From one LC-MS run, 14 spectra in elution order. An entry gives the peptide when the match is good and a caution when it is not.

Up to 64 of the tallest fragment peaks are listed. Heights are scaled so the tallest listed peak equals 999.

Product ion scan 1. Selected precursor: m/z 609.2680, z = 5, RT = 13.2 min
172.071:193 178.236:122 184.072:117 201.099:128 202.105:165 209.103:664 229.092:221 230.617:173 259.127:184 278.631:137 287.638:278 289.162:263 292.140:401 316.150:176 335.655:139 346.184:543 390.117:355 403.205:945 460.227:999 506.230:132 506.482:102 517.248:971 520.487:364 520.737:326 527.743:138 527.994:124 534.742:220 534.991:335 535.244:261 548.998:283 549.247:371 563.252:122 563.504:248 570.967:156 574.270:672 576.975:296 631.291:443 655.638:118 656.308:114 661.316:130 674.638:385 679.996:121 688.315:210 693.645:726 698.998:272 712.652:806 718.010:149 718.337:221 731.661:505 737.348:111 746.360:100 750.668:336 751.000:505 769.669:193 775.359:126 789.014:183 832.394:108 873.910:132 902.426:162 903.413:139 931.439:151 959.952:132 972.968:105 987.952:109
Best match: AHT[Phospho]PTPGIYMGRPTHSGGGGGGGGGGGGGGGGGGGR
Confidence: 0.85
Formula: C119H185N46O45PS
Protein match: Transformer-2 protein homolog alpha (Tra2a, Q6PFR5)
Organism: Mus musculus
Neutral mass: 3041.304 Da
Labelled peaks: 460.227 [y6] | 517.248 [y7] | 403.205 [y5] | 574.270 [y8] | 209.103 [b2] | 346.184 [y4] | 631.291 [y9] | 292.140 [b3-H3PO4] | 390.117 [b3] | 287.638 [y8^2+] | 289.162 [y3] | 229.092 [int. GGGG] | 688.315 [y10] | 172.071 [int. GGG] | 259.127 [y7^2+] | 316.150 [y9^2+] | 230.617 [y6^2+] | 202.105 [y5^2+]

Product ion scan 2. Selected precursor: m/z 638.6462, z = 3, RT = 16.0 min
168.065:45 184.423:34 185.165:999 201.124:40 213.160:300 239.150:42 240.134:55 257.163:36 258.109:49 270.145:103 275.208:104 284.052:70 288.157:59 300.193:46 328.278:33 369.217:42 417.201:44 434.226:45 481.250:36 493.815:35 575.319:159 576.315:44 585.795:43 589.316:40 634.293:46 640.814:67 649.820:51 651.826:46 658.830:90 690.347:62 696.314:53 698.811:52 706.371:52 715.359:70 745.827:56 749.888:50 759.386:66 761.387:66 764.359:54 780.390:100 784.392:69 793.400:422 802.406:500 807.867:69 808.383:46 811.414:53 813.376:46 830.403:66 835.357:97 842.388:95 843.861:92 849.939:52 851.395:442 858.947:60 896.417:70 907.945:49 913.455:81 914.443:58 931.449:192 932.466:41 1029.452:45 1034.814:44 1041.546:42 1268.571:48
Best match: VISSIEQKTS[Phospho]ADGNEKK
Confidence: 0.90
Next best: VISSIEQKT[Phospho]SADGNEKK (0.10)
Formula: C76H133N22O33P
Protein match: 14-3-3 protein gamma (Ywhag, P61982)
Organism: Mus musculus
Neutral mass: 1912.917 Da
Labelled peaks under the best match: 185.165 [a2] | 802.406 [y15-H3PO4^2+] | 851.395 [y15^2+] | 213.160 [b2] | 931.449 [y9-H3PO4] | 575.319 [y5] | 275.208 [y2] | 842.388 [y15-H2O^2+] | 658.830 [y12-H3PO4^2+] | 715.359 [y13-H3PO4^2+] | 807.867 [y14^2+] | 830.403 [y8-H3PO4] | 761.387 [y7] | 690.347 [y6] | 858.947 [y16-H3PO4^2+] | 288.157 [y5^2+] | 764.359 [y13^2+] | 698.811 [b13^2+] | 649.820 [b13-H3PO4^2+] | 907.945 [y16^2+] | 258.109 [int. EQ] | 1268.571 [y11-NH3] | 300.193 [b3] | 634.293 [y11-H2O^2+] | 417.201 [int. SSIE] | 369.217 [b4-H2O] | 201.124 [int. IS] | 257.163 [int. QK]

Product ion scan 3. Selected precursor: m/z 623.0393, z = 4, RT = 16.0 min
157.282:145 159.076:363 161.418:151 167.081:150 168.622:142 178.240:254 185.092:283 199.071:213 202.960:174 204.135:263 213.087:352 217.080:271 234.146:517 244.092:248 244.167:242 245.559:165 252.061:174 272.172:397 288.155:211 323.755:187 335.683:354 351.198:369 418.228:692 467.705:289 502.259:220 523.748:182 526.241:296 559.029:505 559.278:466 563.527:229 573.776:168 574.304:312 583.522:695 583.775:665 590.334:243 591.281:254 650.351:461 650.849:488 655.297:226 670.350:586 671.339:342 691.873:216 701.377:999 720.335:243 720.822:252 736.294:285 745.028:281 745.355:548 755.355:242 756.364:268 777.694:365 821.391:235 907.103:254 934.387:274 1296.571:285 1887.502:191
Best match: ASPDQNASTHT[Phospho]PQSSAKPSVPSSK
Confidence: 0.70
Next best: ASPDQNAS[Phospho]THTPQSSAKPSVPSSK (0.10); ASPDQNAST[Phospho]HTPQSSAKPSVPSSK (0.05)
Protein match: Clathrin interactor 1 (Clint1, Q99KN9)
Organism: Mus musculus
Neutral mass: 2488.128 Da
Labelled peaks under the best match: 701.377 [y7] | 583.522 [y22^4+] | 418.228 [y4] | 583.775 [y22^4+ isotope] | 745.355 [y21^3+] | 234.146 [y2] | 650.849 [y13^2+ isotope] | 650.351 [y13^2+] | 351.198 [y7^2+] | 777.694 [y22^3+] | 159.076 [b2] | 934.387 [b18-H2O^2+] | 691.873 [y14-H3PO4^2+]

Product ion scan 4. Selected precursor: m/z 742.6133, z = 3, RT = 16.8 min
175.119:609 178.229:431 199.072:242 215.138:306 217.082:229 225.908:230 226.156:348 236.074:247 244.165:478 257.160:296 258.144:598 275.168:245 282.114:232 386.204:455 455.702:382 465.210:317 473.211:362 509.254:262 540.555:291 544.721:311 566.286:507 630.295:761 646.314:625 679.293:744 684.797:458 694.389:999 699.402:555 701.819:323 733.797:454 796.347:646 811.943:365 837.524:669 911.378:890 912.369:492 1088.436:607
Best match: KSLDSDES[Phospho]EDEDDDYQQK
Confidence: 0.60
Next best: KS[Phospho]LDSDESEDEDDDYQQK (0.15); KSLDS[Phospho]DESEDEDDDYQQK (0.15)
Protein match: 28 kDa heat- and acid-stable phosphoprotein (Pdap1, Q3UHX2)
Organism: Mus musculus
Neutral mass: 2224.818 Da
Labelled peaks under the best match: 911.378 [y7] | 796.347 [y6] | 646.314 [b6] | 1088.436 [b10-H3PO4] | 258.144 [y2-NH3] | 566.286 [y4] | 386.204 [y3-NH3] | 544.721 [b10-H3PO4^2+] | 257.160 [y2-H2O] | 275.168 [y2]

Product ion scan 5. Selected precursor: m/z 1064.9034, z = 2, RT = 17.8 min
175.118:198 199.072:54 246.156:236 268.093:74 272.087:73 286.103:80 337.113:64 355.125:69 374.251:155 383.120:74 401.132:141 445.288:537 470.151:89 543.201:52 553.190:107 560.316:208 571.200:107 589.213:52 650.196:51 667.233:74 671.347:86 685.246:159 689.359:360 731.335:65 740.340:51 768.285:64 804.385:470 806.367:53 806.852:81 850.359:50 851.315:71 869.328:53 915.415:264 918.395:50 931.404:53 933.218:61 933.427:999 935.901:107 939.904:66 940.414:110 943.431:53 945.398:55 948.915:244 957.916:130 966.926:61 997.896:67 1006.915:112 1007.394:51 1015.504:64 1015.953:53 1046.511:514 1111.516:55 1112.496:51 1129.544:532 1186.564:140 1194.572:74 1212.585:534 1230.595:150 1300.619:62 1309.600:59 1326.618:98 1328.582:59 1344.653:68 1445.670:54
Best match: ESSDS[Phospho]TNTT[Phospho]IEDEDAKAR
Confidence: 0.55
Next best: ESSDST[Phospho]NTT[Phospho]IEDEDAKAR (0.20); ESS[Phospho]DSTNTT[Phospho]IEDEDAKAR (0.10); ES[Phospho]SDSTNTT[Phospho]IEDEDAKAR (0.10)
Protein match: Calcium/calmodulin-dependent protein kinase type II subunit beta (Camk2b, P28652)
Organism: Mus musculus
Neutral mass: 2127.792 Da
Labelled peaks under the best match: 933.427 [y8] | 445.288 [y4] | 1129.544 [y10-H3PO4] | 1046.511 [y9] | 804.385 [y7] | 689.359 [y6] | 915.415 [y8-H2O] | 246.156 [y2] | 560.316 [y5] | 175.118 [y1] | 374.251 [y3] | 1230.595 [y11-H3PO4] | 401.132 [b4-H2O] | 671.347 [y6-H2O] | 806.852 [y14-H3PO4^2+] | 286.103 [b3-H2O] | 1328.582 [y11] | 199.072 [b2-H2O] | 589.213 [b6-H3PO4]

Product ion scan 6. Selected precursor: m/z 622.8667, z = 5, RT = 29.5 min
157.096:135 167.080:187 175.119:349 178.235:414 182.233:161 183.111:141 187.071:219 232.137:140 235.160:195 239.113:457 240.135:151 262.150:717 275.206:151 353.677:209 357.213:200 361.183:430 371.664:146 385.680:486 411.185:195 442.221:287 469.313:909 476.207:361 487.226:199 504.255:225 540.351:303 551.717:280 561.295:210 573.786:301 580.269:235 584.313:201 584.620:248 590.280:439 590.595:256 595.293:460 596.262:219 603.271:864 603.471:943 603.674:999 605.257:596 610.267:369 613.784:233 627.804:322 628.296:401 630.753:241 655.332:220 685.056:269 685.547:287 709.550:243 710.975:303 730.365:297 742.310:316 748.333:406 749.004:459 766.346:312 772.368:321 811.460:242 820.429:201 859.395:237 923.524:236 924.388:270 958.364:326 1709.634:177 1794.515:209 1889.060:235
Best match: M[Oxidation]KLDHELSLDRES[Phospho]EAGTGSSEHEDGER
Confidence: 0.45
Next best: M[Oxidation]KLDHELS[Phospho]LDRESEAGTGSSEHEDGER (0.35)
Protein match: DmX-like protein 2 (Dmxl2, Q8BPN8)
Organism: Mus musculus
Neutral mass: 3109.297 Da
Labelled peaks under the best match: 603.674 [precursor-H3PO4^5+ 2nd isotope] | 603.471 [precursor-H3PO4^5+ isotope] | 603.271 [precursor-H3PO4^5+] | 605.257 [y5] | 385.680 [b6^2+] | 361.183 [y3] | 476.207 [y4] | 175.119 [y1] | 742.310 [y6] | 442.221 [b7^2+] | 551.717 [y10^2+] | 630.753 [y12^2+] | 504.255 [b4] | 357.213 [int. KLD] | 487.226 [b4-NH3] | 371.664 [y6^2+]

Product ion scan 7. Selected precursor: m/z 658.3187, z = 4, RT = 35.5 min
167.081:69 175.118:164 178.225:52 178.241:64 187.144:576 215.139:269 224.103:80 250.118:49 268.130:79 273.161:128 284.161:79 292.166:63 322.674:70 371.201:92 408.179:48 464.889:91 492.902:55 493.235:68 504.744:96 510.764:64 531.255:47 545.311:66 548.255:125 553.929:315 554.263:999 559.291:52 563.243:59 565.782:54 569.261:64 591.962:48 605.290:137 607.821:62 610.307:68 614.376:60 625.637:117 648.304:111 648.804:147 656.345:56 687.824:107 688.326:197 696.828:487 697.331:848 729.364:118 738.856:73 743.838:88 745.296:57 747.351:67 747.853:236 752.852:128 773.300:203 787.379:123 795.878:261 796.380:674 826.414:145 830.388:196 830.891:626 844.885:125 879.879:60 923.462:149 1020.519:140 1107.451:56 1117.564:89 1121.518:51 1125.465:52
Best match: ARSSY[Phospho]GAPPSAPPPPPPPPPQGGSQR
Confidence: 0.85
Formula: C113H173N34O37P
Protein match: Transmembrane protein 121B (Tmem121b, Q99MX7)
Organism: Mus musculus
Neutral mass: 2629.246 Da
Labelled peaks: 773.300 [b7] | 175.118 [y1] | 923.462 [y9] | 826.414 [y8] | 1020.519 [y10] | 729.364 [y7] | 1117.564 [y11] | 510.764 [y10^2+] | 607.821 [y12^2+] | 563.243 [b11^2+] | 745.296 [a7] | 656.345 [y13^2+] | 1107.451 [b11-H2O] | 1125.465 [b11] | 559.291 [y11^2+]

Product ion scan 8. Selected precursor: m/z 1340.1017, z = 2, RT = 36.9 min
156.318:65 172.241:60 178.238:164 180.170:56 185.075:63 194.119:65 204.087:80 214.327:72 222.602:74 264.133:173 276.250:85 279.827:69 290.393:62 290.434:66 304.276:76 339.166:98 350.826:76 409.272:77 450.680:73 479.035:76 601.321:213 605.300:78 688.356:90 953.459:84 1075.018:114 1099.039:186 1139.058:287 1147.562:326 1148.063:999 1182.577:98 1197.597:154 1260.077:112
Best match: M[Oxidation]AS[Phospho]PPPSGPPSAAHTPFHQSPVEEK
Confidence: 0.85
Formula: C114H172N31O40PS
Protein match: Microtubule-associated protein 1A (Map1a, Q9QYR6)
Organism: Mus musculus
Neutral mass: 2678.189 Da
Labelled peaks: 1147.562 [y22^2+] | 1139.058 [y22-NH3^2+] | 601.321 [y5] | 1099.039 [y21^2+] | 1197.597 [y10] | 339.166 [int. PPSG] | 688.356 [y6] | 953.459 [y8]

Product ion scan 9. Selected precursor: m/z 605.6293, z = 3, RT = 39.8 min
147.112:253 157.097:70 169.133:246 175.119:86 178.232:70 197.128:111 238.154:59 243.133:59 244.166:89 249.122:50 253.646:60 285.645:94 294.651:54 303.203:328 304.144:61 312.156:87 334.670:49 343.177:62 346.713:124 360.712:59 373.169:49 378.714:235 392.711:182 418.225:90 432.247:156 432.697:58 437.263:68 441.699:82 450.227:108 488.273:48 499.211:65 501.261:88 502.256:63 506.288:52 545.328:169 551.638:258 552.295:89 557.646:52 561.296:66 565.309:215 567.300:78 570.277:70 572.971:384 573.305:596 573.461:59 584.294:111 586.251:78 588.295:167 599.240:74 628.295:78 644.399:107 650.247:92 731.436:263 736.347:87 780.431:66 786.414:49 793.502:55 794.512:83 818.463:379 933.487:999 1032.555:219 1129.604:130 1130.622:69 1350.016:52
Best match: RM[Oxidation]S[Phospho]KSPVDSSVLEGVK
Confidence: 0.90
Next best: RM[Oxidation]SKS[Phospho]PVDSSVLEGVK (0.05)
Formula: C72H128N21O29PS
Protein match: PEX5-related protein (Pex5l, Q8C437)
Organism: Mus musculus
Neutral mass: 1813.866 Da
Labelled peaks under the best match: 933.487 [y9] | 573.305 [precursor-H3PO4^3+ isotope] | 572.971 [precursor-H3PO4^3+] | 818.463 [y8] | 303.203 [y3] | 731.436 [y7] | 147.112 [y1] | 169.133 [int. PV-CO] | 1032.555 [y10] | 565.309 [y11^2+] | 392.711 [b7-H3PO4^2+] | 545.328 [y5] | 588.295 [b5-H3PO4] | 432.247 [y4] | 1129.604 [y11] | 584.294 [precursor-CH4SO^3+] | 197.128 [int. PV] | 450.227 [b8-H3PO4^2+] | 644.399 [y6] | 501.261 [b4-H3PO4] | 312.156 [int. PVD] | 441.699 [b7^2+] | 586.251 [b10^2+] | 599.240 [b4] | 157.097 [int. GV] | 499.211 [b8^2+] | 343.177 [b6-H3PO4^2+] | 304.144 [b2] | 243.133 [int. LE] | 432.697 [b7-H2O^2+] | 294.651 [b5-H3PO4^2+] | 373.169 [b3-H3PO4]

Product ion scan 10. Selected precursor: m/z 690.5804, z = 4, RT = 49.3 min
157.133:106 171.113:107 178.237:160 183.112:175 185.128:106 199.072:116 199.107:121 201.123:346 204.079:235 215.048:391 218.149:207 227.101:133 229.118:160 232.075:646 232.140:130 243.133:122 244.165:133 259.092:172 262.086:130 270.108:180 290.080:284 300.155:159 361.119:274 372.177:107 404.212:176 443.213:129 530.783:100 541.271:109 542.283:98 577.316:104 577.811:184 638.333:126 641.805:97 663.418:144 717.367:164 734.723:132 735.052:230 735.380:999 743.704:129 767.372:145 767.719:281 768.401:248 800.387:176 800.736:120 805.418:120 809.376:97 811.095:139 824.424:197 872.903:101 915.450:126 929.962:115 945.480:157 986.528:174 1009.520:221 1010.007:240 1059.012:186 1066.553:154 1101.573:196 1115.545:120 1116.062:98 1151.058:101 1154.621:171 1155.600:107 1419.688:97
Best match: AC[Carbamidomethyl]EVALEEIKVETEKQS[Phospho]PPHGEAK
Confidence: 0.98
Formula: C114H188N31O44PS
Protein match: Brefeldin A-inhibited guanine nucleotide-exchange protein 1 (Arfgef1, G3X9K3)
Organism: Mus musculus
Neutral mass: 2758.292 Da
Labelled peaks: 735.380 [y7] | 232.075 [b2] | 201.123 [y2-NH3] | 361.119 [b3] | 204.079 [a2] | 1009.520 [y18-H3PO4^2+] | 218.149 [y2] | 1101.573 [y20-H3PO4^2+] | 800.387 [y21^3+] | 404.212 [y4] | 717.367 [y7-H2O] | 300.155 [int. EVA] | 767.372 [y20^3+] | 443.213 [int. ALEE] | 743.704 [y19^3+] | 638.333 [y6] | 541.271 [y5] | 372.177 [int. LEE] | 872.903 [y15^2+] | 530.783 [y10-H3PO4^2+] | 1419.688 [y13-H3PO4]

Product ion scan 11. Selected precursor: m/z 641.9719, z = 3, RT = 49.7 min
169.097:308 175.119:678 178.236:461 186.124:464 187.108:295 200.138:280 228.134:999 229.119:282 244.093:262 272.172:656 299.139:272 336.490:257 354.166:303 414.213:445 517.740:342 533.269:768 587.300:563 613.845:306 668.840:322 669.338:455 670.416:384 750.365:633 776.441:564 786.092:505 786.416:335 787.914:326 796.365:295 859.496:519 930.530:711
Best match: INVYYNEAT[Phospho]GGKYVPR
Confidence: 0.99
Formula: C84H127N22O28P
Protein match: Tubulin beta-4B chain (Tubb4b, P68372)
Organism: Mus musculus
Neutral mass: 1922.894 Da
Labelled peaks: 228.134 [b2] | 175.119 [y1] | 272.172 [y2] | 750.365 [y13-H3PO4^2+] | 776.441 [y7] | 587.300 [y11-H3PO4^2+] | 186.124 [y3^2+] | 669.338 [y12-H3PO4^2+ isotope] | 668.840 [y12-H3PO4^2+] | 200.138 [a2] | 244.093 [int. NE]

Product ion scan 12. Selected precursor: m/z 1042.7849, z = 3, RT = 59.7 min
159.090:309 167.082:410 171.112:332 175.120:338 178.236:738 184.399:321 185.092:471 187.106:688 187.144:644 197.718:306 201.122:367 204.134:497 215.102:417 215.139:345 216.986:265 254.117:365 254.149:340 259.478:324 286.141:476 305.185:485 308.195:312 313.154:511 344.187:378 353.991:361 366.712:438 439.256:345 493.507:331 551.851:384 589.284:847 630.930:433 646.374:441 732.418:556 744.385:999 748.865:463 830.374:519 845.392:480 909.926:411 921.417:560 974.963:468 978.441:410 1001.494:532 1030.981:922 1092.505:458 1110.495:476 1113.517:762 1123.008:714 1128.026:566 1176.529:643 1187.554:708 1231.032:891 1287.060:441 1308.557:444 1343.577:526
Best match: DVAGPQSES[Phospho]DLEESGPAAEWSGDGSGSLRR
Confidence: 0.80
Next best: DVAGPQS[Phospho]ESDLEESGPAAEWSGDGSGSLRR (0.10)
Protein match: Kinesin light chain 2 (Klc2, O88448)
Organism: Mus musculus
Neutral mass: 3125.333 Da
Labelled peaks under the best match: 1030.981 [y20^2+] | 1231.032 [y24-H3PO4^2+] | 589.284 [y11^2+] | 1123.008 [y22-H3PO4^2+] | 1187.554 [y23-H3PO4^2+] | 187.106 [a2] | 732.418 [y7] | 1343.577 [y26-H3PO4^2+] | 845.392 [y17^2+] | 286.141 [b3] | 366.712 [y7^2+] | 215.102 [b2] | 909.926 [y18^2+] | 175.120 [y1] | 159.090 [W immonium]

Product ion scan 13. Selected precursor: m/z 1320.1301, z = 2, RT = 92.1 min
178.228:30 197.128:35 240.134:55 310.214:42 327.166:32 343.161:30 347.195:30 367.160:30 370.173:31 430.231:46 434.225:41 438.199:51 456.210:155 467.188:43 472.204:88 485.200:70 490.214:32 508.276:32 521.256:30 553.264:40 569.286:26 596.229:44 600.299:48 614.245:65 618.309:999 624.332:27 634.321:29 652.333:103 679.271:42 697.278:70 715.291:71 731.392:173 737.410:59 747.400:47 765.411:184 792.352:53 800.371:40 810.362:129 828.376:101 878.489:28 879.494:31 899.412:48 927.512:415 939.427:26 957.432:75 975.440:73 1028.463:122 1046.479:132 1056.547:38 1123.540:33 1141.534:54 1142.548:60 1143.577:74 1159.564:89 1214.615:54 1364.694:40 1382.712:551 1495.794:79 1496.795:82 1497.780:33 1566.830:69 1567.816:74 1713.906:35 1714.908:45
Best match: GSGS[Phospho]VDETLFALPAASEPVIPSSAEK
Confidence: 0.50
Next best: GSGSVDET[Phospho]LFALPAASEPVIPSSAEK (0.35); GS[Phospho]GSVDETLFALPAASEPVIPSSAEK (0.15)
Protein match: Reticulon-4 (Rtn4, Q99P72)
Organism: Mus musculus
Neutral mass: 2638.246 Da
Labelled peaks under the best match: 618.309 [y6] | 1382.712 [y14] | 927.512 [y9] | 731.392 [y7] | 456.210 [int. PAASE] | 1046.479 [b11-H3PO4] | 828.376 [b9-H3PO4] | 1159.564 [b12-H3PO4] | 472.204 [int. PSSAE] | 1496.795 [y15 isotope] | 1495.794 [y15] | 1143.577 [y11] | 975.440 [b10-H3PO4] | 715.291 [b8-H3PO4] | 485.200 [b6-H3PO4] | 1566.830 [y16] | 614.245 [b7-H3PO4] | 240.134 [int. PAA] | 1214.615 [y12] | 600.299 [y6-H2O] | 1714.908 [y17 isotope] | 310.214 [int. PVI] | 434.225 [y4] | 1364.694 [y14-H2O] | 553.264 [int. PAASEP] | 1056.547 [y10] | 197.128 [int. PV] | 1713.906 [y17] | 327.166 [int. PAAS] | 370.173 [b5-H3PO4] | 521.256 [y5] | 343.161 [int. PSSA] | 347.195 [y3] | 634.321 [y13-H2O^2+]

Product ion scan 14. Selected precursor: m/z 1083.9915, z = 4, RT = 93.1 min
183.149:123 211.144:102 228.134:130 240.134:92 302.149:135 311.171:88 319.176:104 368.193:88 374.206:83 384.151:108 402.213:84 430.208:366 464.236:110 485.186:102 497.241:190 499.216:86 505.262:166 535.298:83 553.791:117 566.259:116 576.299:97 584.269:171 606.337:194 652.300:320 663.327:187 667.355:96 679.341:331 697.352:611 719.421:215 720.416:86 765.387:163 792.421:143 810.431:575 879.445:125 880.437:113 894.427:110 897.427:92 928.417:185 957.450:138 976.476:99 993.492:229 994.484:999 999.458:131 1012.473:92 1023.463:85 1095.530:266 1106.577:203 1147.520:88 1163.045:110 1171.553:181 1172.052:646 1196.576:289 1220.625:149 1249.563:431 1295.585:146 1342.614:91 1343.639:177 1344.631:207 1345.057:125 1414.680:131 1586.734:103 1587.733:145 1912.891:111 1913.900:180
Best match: GLVHQAIC[Carbamidomethyl]NLNIT[Phospho]LPIYAKES[Phospho]ESDQEPEEEIGMTSEK
Confidence: 0.30
Next best: GLVHQAIC[Carbamidomethyl]NLNIT[Phospho]LPIYAKESES[Phospho]DQEPEEEIGMTSEK (0.30); GLVHQAIC[Carbamidomethyl]NLNIT[Phospho]LPIY[Phospho]AKESESDQEPEEEIGMTSEK (0.10); GLVHQAIC[Carbamidomethyl]NLNITLPIYAKES[Phospho]ES[Phospho]DQEPEEEIGMTSEK (0.10)
Neutral mass: 4331.937 Da
Labelled peaks under the best match: 1249.563 [y11] | 652.300 [y6] | 993.492 [b9] | 719.421 [b7] | 1106.577 [b10] | 606.337 [b6] | 765.387 [y7] | 1220.625 [b11] | 1345.057 [y23-NH3^2+] | 879.445 [b8] | 553.791 [b10^2+] | 464.236 [y4] | 894.427 [y8] | 485.186 [int. EPEE] | 976.476 [b9-NH3] | 667.355 [b12^2+] | 1023.463 [y9] | 535.298 [b5] | 374.206 [int. PIY]

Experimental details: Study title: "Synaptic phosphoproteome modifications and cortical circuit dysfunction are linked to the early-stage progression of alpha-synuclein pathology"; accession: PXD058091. Species sampled: Mus musculus. Recorded for this sample: strain: C57; material: sensorimotor cortex homogenate; treatment: alpha-synuclein preformed fibrils; time: 3 months post-injection; extract: phosphopeptide enrichment (PolyMAC). Proteolysis: trypsin. Fragment spectra were generated by HCD and measured on Orbitrap Fusion Lumos.